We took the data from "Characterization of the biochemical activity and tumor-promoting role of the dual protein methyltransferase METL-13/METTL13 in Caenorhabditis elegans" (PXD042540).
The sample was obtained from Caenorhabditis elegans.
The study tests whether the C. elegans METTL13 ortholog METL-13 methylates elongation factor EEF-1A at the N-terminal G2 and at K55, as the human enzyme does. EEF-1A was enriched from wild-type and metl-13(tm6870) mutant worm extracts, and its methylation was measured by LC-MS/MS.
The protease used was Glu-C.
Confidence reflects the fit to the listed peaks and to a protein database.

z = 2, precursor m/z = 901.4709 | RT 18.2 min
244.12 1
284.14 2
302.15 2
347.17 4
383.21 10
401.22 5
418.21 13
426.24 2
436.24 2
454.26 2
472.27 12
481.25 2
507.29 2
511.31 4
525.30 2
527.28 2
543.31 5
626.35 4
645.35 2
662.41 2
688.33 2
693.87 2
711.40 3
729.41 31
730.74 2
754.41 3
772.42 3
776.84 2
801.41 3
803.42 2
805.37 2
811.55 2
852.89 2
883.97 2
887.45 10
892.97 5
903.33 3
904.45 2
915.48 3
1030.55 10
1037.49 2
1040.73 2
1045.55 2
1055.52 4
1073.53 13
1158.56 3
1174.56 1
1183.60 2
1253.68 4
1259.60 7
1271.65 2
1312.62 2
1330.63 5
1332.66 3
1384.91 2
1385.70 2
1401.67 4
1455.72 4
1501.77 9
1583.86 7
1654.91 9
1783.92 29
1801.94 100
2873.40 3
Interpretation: TVTVAATQDWPTLAKAE
Match confidence: firm
Next best: none
PTMs: none; Precursor error: +0.8 ppm; Source protein: La-related protein 1 (larp-1, D5MCN2); Position in protein: 213-229; Protein's organism: Caenorhabditis elegans; Observed mass: 1800.927 Da
Fragment annotation:
244.12 1 n/a
284.14 2 n/a
302.15 2 n/a
347.17 4 n/a
383.21 10 n/a
401.22 5 n/a
418.21 13 n/a
426.24 2 n/a
436.24 2 n/a
454.26 2 n/a
472.27 12 b5
481.25 2 n/a
507.29 2 n/a
511.31 4 n/a
525.30 2 b6-H2O
527.28 2 n/a
543.31 5 b6
626.35 4 b7-H2O
645.35 2 n/a
662.41 2 n/a
688.33 2 n/a
693.87 2 n/a
711.40 3 y7-H2O
729.41 31 y7
730.74 2 n/a
754.41 3 b8-H2O
772.42 3 b8
776.84 2 n/a
801.41 3 y15 2+
803.42 2 n/a
805.37 2 n/a
811.55 2 n/a
852.89 2 n/a
883.97 2 n/a
887.45 10 b9
892.97 5 p-NH3 2+
903.33 3 n/a
904.45 2 n/a
915.48 3 y8
1030.55 10 n/a
1037.49 2 n/a
1040.73 2 n/a
1045.55 2 n/a
1055.52 4 b10-H2O
1073.53 13 b10
1158.56 3 y10
1174.56 1 n/a
1183.60 2 n/a
1253.68 4 n/a
1259.60 7 y11
1271.65 2 b12
1312.62 2 n/a
1330.63 5 n/a
1332.66 3 n/a
1384.91 2 n/a
1385.70 2 n/a
1401.67 4 n/a
1455.72 4 n/a
1501.77 9 n/a
1583.86 7 b15
1654.91 9 b16
1783.92 29 n/a
1801.94 100 p
2873.40 3 n/a